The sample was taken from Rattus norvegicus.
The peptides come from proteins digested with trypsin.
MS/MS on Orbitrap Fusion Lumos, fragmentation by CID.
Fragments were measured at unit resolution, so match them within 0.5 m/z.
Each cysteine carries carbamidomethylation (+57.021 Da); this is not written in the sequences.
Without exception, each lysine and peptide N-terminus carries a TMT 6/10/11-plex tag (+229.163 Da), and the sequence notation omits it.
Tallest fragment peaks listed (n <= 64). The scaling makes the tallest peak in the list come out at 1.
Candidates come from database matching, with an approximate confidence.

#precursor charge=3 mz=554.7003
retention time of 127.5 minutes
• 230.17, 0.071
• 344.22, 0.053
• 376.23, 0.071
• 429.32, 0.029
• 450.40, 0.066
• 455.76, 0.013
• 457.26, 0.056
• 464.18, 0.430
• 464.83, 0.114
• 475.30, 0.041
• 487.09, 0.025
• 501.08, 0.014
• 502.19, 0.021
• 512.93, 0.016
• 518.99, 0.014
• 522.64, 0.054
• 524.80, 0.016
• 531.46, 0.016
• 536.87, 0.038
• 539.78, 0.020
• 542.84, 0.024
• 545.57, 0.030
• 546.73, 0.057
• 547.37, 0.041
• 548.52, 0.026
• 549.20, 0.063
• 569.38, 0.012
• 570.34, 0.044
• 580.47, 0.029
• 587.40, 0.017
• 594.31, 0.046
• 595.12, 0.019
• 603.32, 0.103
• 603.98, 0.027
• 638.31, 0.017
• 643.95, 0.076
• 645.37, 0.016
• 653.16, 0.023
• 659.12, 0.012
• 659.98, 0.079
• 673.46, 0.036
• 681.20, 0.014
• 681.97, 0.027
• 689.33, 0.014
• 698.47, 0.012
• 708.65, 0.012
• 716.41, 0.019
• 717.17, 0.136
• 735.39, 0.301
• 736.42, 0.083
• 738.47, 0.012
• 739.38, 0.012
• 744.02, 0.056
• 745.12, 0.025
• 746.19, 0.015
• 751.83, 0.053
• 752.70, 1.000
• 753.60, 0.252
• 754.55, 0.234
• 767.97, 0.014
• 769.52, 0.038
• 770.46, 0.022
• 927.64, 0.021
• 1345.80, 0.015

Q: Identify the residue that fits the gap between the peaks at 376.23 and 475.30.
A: The gap equals 99.07 and corresponds to valine (V), which has a residue mass of 99.07.

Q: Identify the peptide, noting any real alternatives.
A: NILKPYVK - confident

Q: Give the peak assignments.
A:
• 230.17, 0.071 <none>
• 344.22, 0.053 <b1>
• 376.23, 0.071 <y1>
• 429.32, 0.029 <a2>
• 450.40, 0.066 <none>
• 455.76, 0.013 <none>
• 457.26, 0.056 <none>
• 464.18, 0.430 <b4^2>
• 464.83, 0.114 <none>
• 475.30, 0.041 <y2>
• 487.09, 0.025 <none>
• 501.08, 0.014 <none>
• 502.19, 0.021 <none>
• 512.93, 0.016 <none>
• 518.99, 0.014 <none>
• 522.64, 0.054 <none>
• 524.80, 0.016 <none>
• 531.46, 0.016 <none>
• 536.87, 0.038 <none>
• 539.78, 0.020 <none>
• 542.84, 0.024 <none>
• 545.57, 0.030 <none>
• 546.73, 0.057 <y5^2>
• 547.37, 0.041 <none>
• 548.52, 0.026 <none>
• 549.20, 0.063 <none>
• 569.38, 0.012 <none>
• 570.34, 0.044 <b3>
• 580.47, 0.029 <none>
• 587.40, 0.017 <none>
• 594.31, 0.046 <none>
• 595.12, 0.019 <none>
• 603.32, 0.103 <y6^2>
• 603.98, 0.027 <none>
• 638.31, 0.017 <none>
• 643.95, 0.076 <b7^2>
• 645.37, 0.016 <none>
• 653.16, 0.023 <none>
• 659.12, 0.012 <none>
• 659.98, 0.079 <y7^2>
• 673.46, 0.036 <none>
• 681.20, 0.014 <none>
• 681.97, 0.027 <none>
• 689.33, 0.014 <none>
• 698.47, 0.012 <none>
• 708.65, 0.012 <none>
• 716.41, 0.019 <none>
• 717.17, 0.136 <none>
• 735.39, 0.301 <y4>
• 736.42, 0.083 <y4 13C>
• 738.47, 0.012 <none>
• 739.38, 0.012 <none>
• 744.02, 0.056 <none>
• 745.12, 0.025 <none>
• 746.19, 0.015 <none>
• 751.83, 0.053 <none>
• 752.70, 1.000 <none>
• 753.60, 0.252 <none>
• 754.55, 0.234 <none>
• 767.97, 0.014 <none>
• 769.52, 0.038 <none>
• 770.46, 0.022 <none>
• 927.64, 0.021 <b4>
• 1345.80, 0.015 <none>

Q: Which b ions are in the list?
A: b1, b3, b4 and b7.

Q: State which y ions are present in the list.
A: y1, y2, y4, y5, y6 and y7.

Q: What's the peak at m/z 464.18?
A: The identity of the m/z 464.18 peak is b4^2: the first 4 residues (NILK), charge 2+.

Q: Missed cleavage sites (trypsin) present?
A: No.